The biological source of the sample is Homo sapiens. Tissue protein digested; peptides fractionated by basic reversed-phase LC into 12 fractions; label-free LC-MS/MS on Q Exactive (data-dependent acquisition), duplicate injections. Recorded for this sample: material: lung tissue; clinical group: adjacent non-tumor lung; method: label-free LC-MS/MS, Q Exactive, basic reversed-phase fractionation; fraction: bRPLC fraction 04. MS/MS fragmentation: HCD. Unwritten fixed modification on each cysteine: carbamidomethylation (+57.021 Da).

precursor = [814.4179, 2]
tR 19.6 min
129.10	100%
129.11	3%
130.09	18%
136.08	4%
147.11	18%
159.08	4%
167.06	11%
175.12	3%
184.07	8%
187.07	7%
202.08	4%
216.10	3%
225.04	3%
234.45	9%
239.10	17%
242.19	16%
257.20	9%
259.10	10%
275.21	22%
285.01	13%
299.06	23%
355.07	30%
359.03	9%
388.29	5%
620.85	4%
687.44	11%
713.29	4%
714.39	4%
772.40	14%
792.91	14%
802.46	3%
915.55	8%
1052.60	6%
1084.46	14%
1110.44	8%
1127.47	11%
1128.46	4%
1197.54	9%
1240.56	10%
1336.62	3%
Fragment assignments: 129.10 [y1-H2O+], 275.21 [y2+], 147.11 [y1+], 130.09 [y1-NH3+], 1127.47 [b11+], 687.44 [y6+], 1240.56 [b12+], 259.10 [b3+], 257.20 [y2-H2O+], 184.07 [b2-H2O+], 915.55 [y8+], 1052.60 [y9+], 388.29 [y3+], 620.85 [y11++], 713.29 [b7+], 202.08 [b2+], 802.46 [y7+]
Leading candidate: [+43.0058]-SAGETSHLDGEILKK
Confidence: almost certain
Molecular formula: C68H114N20O26; Theoretical neutral mass: 1626.8213 Da; Precursor mass error: -0.0 ppm; Intensity explained: 53%; From protein: Collagen alpha-6(VI) chain (COL6A6, A6NMZ7); Taxon: Homo sapiens; Observed mass: 1626.821 Da; Residues the ladder does not order: S1-A2, T5-S6, G10-E11